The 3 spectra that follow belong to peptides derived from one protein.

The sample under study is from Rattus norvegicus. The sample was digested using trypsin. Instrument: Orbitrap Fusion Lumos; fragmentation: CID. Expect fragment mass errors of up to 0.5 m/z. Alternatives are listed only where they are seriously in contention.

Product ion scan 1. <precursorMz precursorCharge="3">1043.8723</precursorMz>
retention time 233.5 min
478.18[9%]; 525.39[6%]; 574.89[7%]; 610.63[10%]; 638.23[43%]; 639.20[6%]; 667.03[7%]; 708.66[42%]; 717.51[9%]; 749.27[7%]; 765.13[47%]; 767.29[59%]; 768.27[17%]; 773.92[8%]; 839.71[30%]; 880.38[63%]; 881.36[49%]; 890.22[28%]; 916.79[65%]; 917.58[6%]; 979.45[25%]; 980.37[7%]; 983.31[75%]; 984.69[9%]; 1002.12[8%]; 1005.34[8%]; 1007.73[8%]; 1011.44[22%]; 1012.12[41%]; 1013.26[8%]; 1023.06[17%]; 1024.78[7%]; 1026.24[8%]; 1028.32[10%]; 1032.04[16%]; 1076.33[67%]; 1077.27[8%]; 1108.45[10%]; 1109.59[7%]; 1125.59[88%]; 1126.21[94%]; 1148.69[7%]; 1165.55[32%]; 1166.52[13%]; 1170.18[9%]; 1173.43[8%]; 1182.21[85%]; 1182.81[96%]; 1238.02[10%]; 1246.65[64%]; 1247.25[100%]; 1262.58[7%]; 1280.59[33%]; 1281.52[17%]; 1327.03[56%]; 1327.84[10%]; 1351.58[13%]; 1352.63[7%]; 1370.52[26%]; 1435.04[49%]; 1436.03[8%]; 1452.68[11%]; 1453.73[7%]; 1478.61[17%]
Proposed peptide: (+229.16)-HGILATQVVALTLMTADGEVLEC(+57.02)SESR
Confidence: almost certain
What each peak is:
- 478.18: y4
- 525.39: b8++
- 574.89: b9++
- 610.63: b10++
- 638.23: y5
- 639.20: y5 13C
- 667.03: b11++
- 717.51: b12++
- 749.27: y6-H2O
- 765.13: b13-H2O++
- 767.29: y6
- 768.27: y6 13C
- 773.92: b13++
- 839.71: b14++
- 880.38: y7
- 890.22: b15++
- 979.45: y8
- 980.37: y8 13C
- 983.31: b17++
- 1011.44: b18++
- 1032.04: y19-H2O++
- 1076.33: b19++
- 1108.45: y9
- 1109.59: y9 13C
- 1125.59: b20++
- 1148.69: b9
- 1165.55: y10
- 1166.52: y10 13C
- 1182.21: b21++
- 1246.65: b22++
- 1262.58: y11-H2O
- 1280.59: y11
- 1281.52: y11 13C
- 1327.03: b23++
- 1351.58: y12
- 1352.63: y12 13C
- 1370.52: b24++
- 1435.04: b25++
- 1452.68: y13
- 1453.73: y13 13C
- 1478.61: b26++

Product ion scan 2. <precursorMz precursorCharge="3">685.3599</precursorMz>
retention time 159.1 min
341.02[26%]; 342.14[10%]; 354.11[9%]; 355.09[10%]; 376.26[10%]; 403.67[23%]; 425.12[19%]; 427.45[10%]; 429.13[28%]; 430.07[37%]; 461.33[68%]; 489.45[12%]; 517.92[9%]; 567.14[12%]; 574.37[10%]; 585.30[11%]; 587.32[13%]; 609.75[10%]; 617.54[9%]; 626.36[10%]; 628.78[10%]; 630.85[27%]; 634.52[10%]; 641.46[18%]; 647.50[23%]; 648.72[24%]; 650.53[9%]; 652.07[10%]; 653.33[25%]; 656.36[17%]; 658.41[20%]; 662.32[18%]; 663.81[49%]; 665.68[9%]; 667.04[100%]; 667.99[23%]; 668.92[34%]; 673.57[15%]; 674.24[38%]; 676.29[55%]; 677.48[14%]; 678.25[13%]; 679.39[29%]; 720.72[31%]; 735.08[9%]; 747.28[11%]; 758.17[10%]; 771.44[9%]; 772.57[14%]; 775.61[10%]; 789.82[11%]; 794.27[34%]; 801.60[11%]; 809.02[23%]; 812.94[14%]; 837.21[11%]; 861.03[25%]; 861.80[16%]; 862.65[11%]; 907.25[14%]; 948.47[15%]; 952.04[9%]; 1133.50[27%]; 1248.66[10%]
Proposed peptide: (+229.16)-FTRGDDILLSPC(+57.02)FQR
Confidence: almost certain
What each peak is:
- 461.33: b6++
- 517.92: b7++
- 574.37: b8++
- 630.85: b9++
- 634.52: b3
- 674.24: b10++
- 794.27: y6
- 907.25: y7
- 1133.50: y9
- 1248.66: y10

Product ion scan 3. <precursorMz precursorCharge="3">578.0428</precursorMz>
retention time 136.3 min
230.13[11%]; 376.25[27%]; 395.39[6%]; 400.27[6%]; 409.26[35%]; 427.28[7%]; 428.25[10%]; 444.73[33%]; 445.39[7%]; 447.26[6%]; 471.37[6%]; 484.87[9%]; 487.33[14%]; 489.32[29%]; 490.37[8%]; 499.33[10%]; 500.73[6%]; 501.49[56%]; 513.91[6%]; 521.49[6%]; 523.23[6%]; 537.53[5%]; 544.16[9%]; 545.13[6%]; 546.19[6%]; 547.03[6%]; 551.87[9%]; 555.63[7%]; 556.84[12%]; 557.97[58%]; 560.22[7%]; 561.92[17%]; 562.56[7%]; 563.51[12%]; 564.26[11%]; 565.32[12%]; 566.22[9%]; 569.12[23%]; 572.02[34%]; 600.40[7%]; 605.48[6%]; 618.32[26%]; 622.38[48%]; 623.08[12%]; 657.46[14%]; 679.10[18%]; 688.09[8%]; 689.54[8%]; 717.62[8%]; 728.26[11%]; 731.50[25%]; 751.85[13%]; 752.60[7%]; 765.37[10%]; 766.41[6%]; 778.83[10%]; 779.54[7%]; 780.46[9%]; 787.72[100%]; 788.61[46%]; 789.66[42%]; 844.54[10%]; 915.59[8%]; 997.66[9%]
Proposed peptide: (+229.16)-TK(+229.16)EALLELK(+229.16)
Confidence: almost certain
What each peak is:
- 376.25: y1
- 409.26: b3++
- 444.73: b4++
- 471.37: y2-H2O
- 489.32: y2
- 490.37: y2 13C
- 501.49: b5++
- 513.91: y7-H2O++
- 557.97: b6++
- 572.02: precursor-H2O+++
- 600.40: y3-H2O
- 618.32: y3
- 622.38: b7++
- 679.10: b8++
- 731.50: y4
- 844.54: y5
- 915.59: y6

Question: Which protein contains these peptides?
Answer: L-gulonolactone oxidase (Gulo, P10867).

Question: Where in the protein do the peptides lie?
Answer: HGILATQVVALTLMTADGEVLECSESR (133-159), TKEALLELK (316-324), FTRGDDILLSPCFQR (343-357).

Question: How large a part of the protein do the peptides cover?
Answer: 12% coverage, from 51 of 440 residues.